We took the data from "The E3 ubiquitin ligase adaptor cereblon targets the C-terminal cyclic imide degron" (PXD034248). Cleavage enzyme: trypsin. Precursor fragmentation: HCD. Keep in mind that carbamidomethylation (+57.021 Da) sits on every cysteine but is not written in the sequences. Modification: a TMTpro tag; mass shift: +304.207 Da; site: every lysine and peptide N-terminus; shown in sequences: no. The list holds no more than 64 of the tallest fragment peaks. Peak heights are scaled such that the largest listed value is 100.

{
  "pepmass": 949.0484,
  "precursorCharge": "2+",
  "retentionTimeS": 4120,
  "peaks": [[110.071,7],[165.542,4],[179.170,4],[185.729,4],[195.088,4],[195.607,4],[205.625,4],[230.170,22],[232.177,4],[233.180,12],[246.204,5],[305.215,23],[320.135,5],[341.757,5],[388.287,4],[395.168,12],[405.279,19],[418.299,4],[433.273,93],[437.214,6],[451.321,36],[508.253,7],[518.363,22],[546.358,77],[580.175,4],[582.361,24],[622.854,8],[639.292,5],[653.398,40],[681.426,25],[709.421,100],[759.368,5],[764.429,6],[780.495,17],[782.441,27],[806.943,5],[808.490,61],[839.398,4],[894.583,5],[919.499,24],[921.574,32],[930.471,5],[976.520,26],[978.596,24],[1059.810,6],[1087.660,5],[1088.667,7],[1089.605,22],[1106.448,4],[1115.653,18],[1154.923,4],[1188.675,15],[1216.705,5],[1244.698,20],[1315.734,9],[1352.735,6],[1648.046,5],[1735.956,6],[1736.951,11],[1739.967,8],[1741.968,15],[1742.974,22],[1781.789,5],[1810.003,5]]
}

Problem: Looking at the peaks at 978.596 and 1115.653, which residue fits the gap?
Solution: Observed difference: 137.057. Matching residue: histidine (H). Residue mass: 137.059.

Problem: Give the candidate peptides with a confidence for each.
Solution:
1. QLYVLGHEAMK, very high, 99%

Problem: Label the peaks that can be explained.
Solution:
imm. H	110.071
GH internal	195.088
intact tag	305.215
GHEA internal	395.168
a1	405.279
b1	433.273
LGHE internal	437.214
y1	451.321
a2	518.363
b2	546.358
y2	582.361
b8 2+	622.854
y3	653.398
a3	681.426
b3	709.421
y4-H2O	764.429
a4	780.495
y4	782.441
b4	808.490
y5	919.499
b5	921.574
y6	976.520
b6	978.596
a7	1087.660
a7 iso1	1088.667
y7	1089.605
b7	1115.653
y8	1188.675
a8	1216.705
b8	1244.698
b9	1315.734

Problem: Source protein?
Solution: Ubiquitin-like modifier-activating enzyme 1 (UBA1, P22314), residues 58 to 68.

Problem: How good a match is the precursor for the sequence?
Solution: Referenced to the computed m/z of 949.0467, the error is +1.8 ppm.